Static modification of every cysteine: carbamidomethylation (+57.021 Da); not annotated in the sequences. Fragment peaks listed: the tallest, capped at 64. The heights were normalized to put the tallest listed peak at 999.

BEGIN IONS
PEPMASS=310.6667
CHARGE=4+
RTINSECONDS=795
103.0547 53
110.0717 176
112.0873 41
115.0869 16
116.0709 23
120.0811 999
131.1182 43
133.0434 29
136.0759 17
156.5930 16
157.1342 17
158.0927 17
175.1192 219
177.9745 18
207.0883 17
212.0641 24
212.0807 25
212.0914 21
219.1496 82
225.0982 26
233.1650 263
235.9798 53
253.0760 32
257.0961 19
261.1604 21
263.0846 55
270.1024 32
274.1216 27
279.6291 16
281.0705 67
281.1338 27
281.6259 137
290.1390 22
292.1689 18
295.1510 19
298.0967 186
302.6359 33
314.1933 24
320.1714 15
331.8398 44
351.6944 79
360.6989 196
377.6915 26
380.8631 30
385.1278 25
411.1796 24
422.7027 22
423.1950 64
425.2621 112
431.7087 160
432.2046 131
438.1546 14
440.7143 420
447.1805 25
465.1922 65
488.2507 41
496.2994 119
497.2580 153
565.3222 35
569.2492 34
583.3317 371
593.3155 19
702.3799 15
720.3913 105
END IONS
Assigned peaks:
ion	m/z
y1 +R	175.1192
y2++ +H	156.5930
y3 +L	425.2621
y4 +A	496.2994
y5 +S	583.3317
y5++	292.1689
y6 +H	720.3913
y6++	360.6989
y7++ +C	440.7143
y8++ +I	497.2580
y8+++	331.8398
y9+++ +F	380.8631
y1-NH3	158.0927
y2-NH3	295.1510
y5-H2O	565.3222
y6-H2O	702.3799
y6-H2O++	351.6944
y7-H2O++	431.7087
y7-NH3++	432.2046
y8-H2O++	488.2507
a2	219.1496
HS-H2O internal	207.0883
HS internal	225.0982
FI-CO internal	233.1650
FI internal	261.1604
CH-CO internal	270.1024
IC internal	274.1216
CH internal	298.0967
CHS internal	385.1278
ICH internal	411.1796
immonium H	110.0717
immonium R-NH3	112.0873
immonium F	120.0811
immonium C(cam)	133.0434
ID: VFICHSALHR
Match probability: 99%
Theoretical neutral mass: 1238.6342 Da
Error: +2.8 ppm
Intensity explained: 81%
Protein's organism: Homo sapiens
Precursor neutral mass: 1238.638 Da
Residues whose order the peaks leave open: none

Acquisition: The sample was taken from Homo sapiens. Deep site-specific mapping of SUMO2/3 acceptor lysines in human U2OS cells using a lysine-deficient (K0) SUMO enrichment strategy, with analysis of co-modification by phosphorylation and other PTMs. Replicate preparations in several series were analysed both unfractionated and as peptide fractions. Proteolysis: trypsin. Fragmentation: HCD.